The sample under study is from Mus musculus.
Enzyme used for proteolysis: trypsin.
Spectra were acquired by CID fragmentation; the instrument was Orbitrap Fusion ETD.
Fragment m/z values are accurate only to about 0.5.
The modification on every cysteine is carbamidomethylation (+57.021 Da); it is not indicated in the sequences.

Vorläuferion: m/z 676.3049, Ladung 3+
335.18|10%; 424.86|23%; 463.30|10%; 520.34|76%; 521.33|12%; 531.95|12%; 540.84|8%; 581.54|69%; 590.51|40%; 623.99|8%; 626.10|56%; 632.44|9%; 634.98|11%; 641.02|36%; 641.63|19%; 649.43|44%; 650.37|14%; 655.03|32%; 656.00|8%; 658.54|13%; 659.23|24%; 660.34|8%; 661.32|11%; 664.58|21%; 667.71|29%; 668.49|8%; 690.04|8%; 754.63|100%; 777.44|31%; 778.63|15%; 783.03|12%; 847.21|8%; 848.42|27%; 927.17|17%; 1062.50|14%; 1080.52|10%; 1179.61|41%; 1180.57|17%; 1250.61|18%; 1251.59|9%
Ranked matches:
* [Carbamyl]-NEAIQAAHDSVAQEGQCR 70%
Neutral mass: 2025.893 Da
Peak identities:
y2	335.18
y7^2+	424.86
y3	463.30
y4	520.34
y4 isotope	521.33
b10-H2O^2+	531.95
b10^2+	540.84
b11^2+	590.51
y17^3+	623.99
b12^2+	626.10
y11-H2O^2+	634.98
y5	649.43
y5 isotope	650.37
b13^2+	690.04
b14^2+	754.63
y6	777.44
y6 isotope	778.63
b15^2+	783.03
b16^2+	847.21
y7	848.42
b17^2+	927.17
b10-H2O	1062.50
b10	1080.52
b11	1179.61
b11 isotope	1180.57
b12	1250.61
b12 isotope	1251.59